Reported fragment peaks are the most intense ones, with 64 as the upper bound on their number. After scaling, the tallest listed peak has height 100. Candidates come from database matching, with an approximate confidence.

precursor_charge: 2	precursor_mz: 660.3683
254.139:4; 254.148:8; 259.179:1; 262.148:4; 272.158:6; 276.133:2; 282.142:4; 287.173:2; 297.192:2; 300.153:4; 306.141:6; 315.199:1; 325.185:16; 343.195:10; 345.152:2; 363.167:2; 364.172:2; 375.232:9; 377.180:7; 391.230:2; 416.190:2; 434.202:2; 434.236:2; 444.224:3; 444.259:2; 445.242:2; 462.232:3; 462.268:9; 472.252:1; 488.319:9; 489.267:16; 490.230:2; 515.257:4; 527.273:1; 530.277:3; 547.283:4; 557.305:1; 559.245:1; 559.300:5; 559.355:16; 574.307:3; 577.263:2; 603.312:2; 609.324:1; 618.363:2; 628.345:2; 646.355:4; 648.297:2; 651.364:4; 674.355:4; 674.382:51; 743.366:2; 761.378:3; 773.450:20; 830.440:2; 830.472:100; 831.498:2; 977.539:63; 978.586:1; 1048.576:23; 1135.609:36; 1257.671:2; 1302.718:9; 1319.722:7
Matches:
1. ALSAFGVDAIISR (99%)
Modifications: none
Monoisotopic mass: 1318.7245 Da
Precursor mass error: -1.9 ppm
Intensity explained: 82%
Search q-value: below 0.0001
From protein: aminomethyltransferase (gcvT, A0A0H3CD57)
Position in protein: 181-193
Organism: Caulobacter vibrioides
Measured neutral mass: 1318.722 Da
Stretches of unproven order: A1-L2, S12-R13
Peak annotations: y2 +SR (262.148), y3 +I (375.232), y4 +I (488.319), y5 +A (559.355), y6 +D (674.382), y7 +V (773.450), y8 +G (830.472), y9 +F (977.539), y9++ (489.267), y10 +A (1048.576), y11 +S (1135.609), b3 +ALS (272.158), b4 +A (343.195), b6 +FG (547.283), b7 +V (646.355), b8 +D (761.378), y11-H2O++ (559.300), b3-H2O (254.148), b4-H2O (325.185), b5-H2O (472.252), b7-H2O (628.345), b8-H2O (743.366), a4 (315.199), a7 (618.363), p-H2O++ (651.364), p (1319.722), int(AFG) (276.133), int(DAI) (300.153), int(SAF) (306.141), int(SAFG) (363.167)

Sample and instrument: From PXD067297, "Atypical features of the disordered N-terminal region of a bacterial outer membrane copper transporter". The sample comes from Caulobacter vibrioides NA1000. Protein cleavage by trypsin. Acquired on timsTOF Pro.